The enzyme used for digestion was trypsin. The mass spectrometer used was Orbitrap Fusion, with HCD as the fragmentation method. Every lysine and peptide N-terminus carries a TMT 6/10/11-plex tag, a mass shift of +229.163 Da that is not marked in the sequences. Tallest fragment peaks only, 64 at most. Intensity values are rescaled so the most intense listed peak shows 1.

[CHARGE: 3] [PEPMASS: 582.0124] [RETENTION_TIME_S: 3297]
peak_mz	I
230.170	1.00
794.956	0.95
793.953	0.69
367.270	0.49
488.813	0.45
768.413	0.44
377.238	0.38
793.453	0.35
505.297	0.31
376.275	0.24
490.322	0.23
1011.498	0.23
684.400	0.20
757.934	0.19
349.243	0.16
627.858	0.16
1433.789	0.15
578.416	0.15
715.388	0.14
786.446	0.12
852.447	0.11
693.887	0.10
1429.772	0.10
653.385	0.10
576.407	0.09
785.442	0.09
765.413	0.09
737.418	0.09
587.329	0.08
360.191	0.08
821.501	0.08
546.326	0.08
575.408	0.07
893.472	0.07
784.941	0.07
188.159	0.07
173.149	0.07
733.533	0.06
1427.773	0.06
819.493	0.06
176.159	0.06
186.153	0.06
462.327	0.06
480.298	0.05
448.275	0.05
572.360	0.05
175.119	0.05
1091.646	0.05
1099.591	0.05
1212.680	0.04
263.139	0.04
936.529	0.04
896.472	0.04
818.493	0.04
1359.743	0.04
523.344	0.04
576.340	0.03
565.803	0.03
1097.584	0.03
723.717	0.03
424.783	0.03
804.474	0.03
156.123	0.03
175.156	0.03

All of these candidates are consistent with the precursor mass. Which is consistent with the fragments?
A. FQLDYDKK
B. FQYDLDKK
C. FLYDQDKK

Answer: C, FLYDQDKK. Compare the matched b and y ions: 9 for A, 9 for B and 15 for C.

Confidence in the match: 0.99
Labelled peaks: y1 (376.275), y2 (733.533), y2²⁺ (367.270), y3²⁺ (424.783), y4²⁺ (488.813), y5 (1091.646), y5²⁺ (546.326), y6²⁺ (627.858), y7²⁺ (684.400), b1 (377.238), b2 (490.322), b3 (653.385), b4 (768.413), b5 (896.472), b6 (1011.498), y4-NH3²⁺ (480.298), a1 (349.243), a2 (462.327), p-NH3³⁺ (576.340), cleaved tag (230.170)